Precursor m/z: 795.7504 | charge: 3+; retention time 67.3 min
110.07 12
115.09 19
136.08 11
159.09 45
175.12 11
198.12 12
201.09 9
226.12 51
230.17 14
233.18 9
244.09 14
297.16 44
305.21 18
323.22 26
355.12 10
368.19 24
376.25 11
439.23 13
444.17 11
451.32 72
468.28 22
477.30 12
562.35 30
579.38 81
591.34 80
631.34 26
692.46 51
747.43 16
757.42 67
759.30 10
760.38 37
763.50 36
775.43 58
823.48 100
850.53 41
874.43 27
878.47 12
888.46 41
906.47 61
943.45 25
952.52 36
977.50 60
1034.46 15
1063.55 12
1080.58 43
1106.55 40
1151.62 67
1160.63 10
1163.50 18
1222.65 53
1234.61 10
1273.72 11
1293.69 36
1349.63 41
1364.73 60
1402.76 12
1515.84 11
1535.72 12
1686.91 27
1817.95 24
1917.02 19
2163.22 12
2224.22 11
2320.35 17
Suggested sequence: (+304.21)-ATNPSMAEQDWSAIQK(+304.21)
How sure: high
Other possibilities: n/a
Modifications: a TMTpro tag on the N-terminus and a TMTpro tag on K16
Calculated mass: 2384.2291 Da
Precursor error: +0.1 ppm
Matched intensity: 50%
Neutral mass: 2384.229 Da
Ion assignments: W immonium (159.09) | internal-AE (201.09) | internal-QD (244.09) | whole tag (305.21) | b1 (376.25) | internal-AEQD (444.17) | y1 (451.32) | b2 (477.30) | y2-NH3 (562.35) | y2 (579.38) | b3 (591.34) | y8-H2O 2+ (631.34) | y3 (692.46) | a5 (747.43) | b5-H2O (757.42) | y4 (763.50) | b5 (775.43) | y5 (850.53) | a6 (878.47) | b6-H2O (888.46) | b6 (906.47) | b7 (977.50) | b8 (1106.55) | b9 (1234.61) | b10 (1349.63) | b11 (1535.72)

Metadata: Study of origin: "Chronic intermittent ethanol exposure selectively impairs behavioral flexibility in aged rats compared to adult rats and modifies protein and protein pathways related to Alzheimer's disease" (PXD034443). Sample origin: Rattus norvegicus. Experimental condition: material: hippocampus; time: aged (70 weeks old at start); tmt mix: ethanol gavage and water gavage rats; fraction: 24. The digest was prepared with trypsin. The mass spectrometer was Q Exactive HF.